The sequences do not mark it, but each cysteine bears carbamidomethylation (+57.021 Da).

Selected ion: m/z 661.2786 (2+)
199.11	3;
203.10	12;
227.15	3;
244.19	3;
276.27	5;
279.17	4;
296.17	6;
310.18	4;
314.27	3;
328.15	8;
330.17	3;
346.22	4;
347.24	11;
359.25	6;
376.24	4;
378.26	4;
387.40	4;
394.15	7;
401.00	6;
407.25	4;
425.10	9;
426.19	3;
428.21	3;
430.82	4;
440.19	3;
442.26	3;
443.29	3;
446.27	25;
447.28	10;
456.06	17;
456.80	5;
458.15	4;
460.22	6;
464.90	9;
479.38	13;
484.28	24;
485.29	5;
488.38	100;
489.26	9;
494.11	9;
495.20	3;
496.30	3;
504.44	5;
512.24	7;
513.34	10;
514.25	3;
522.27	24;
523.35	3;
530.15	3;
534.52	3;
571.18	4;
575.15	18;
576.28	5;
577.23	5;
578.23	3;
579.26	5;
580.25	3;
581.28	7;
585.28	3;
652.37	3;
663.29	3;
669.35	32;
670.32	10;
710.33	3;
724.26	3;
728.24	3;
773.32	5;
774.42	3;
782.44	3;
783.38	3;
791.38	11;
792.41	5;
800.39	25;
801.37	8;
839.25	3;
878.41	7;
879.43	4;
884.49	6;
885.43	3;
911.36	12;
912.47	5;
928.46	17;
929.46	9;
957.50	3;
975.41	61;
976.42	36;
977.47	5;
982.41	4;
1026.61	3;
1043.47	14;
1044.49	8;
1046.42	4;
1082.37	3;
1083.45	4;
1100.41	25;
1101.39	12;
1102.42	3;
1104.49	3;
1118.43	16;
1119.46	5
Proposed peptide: M(ox)MDQMANHATR (65%); else MM(ox)DQMANHATR (35%)
Too few site-determining ions to place the modification firmly.
Neutral mass: 1320.543 Da
What each peak is (best match):
m/z 276.27: y2
m/z 279.17: b2
m/z 330.17: y3-NH3
m/z 347.24: y3
m/z 394.15: b3
m/z 464.90: y8++
m/z 484.28: y4
m/z 485.29: y4 isotope
m/z 488.38: b8++
m/z 494.11: a4
m/z 513.34: y9-H2O++
m/z 522.27: b4 or y9++
m/z 581.28: y5-NH3
m/z 669.35: y6
m/z 670.32: y6 isotope
m/z 724.26: b6
m/z 782.44: y7-H2O
m/z 783.38: y7-NH3
m/z 800.39: y7
m/z 801.37: y7 isotope
m/z 911.36: y8-NH3
m/z 912.47: y8-NH3 isotope
m/z 928.46: y8
m/z 929.46: y8 isotope
m/z 975.41: b8
m/z 976.42: b8 isotope
m/z 1043.47: y9
m/z 1044.49: y9 isotope
m/z 1046.42: b9

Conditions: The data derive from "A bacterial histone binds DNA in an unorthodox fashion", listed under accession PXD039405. Recorded for this sample: organism: Bdellovibrio bacteriovorus; material: cells; extract: sucrose gradient top fraction (soluble cytosolic proteins); method: LTQ Orbitrap Velos, CID, 120 min stepped gradient. Digestion was done with trypsin. Frag. method: CID. Expect fragment mass errors of up to 0.5 m/z.